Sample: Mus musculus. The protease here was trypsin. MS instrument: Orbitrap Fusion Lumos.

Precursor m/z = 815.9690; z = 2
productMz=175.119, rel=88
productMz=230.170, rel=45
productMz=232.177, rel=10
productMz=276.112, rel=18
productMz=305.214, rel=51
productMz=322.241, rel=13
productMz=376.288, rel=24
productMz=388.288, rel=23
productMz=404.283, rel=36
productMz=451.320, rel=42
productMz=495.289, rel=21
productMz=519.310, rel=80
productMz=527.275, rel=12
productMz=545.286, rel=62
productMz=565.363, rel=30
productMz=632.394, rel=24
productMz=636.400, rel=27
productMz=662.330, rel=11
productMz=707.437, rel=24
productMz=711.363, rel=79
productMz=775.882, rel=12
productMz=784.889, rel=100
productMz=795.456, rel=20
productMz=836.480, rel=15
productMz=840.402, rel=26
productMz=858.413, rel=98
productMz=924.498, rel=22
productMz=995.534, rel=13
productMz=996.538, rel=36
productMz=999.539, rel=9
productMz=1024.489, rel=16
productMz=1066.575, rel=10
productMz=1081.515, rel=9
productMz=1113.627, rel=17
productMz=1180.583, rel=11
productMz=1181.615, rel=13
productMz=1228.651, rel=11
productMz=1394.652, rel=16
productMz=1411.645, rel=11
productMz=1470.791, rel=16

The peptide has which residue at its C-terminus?
Lysine (K)

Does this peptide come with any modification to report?
Yes, list a TMTpro tag on the N-terminus and a TMTpro tag on K9.

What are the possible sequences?
* (+304.21)-VDLYEAANK(+304.21) (prob. 99%)

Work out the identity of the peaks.
mz,ion
519.310,b2
305.214,intact tag
451.320,y1
404.283,b1
565.363,y2
636.400,y3
376.288,a1
632.394,b3
707.437,y4
924.498,b5
795.456,b4
836.480,y5
995.534,b6
1066.575,b7
999.539,y6

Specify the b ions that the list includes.
b1, b2, b3, b4, b5, b6 and b7.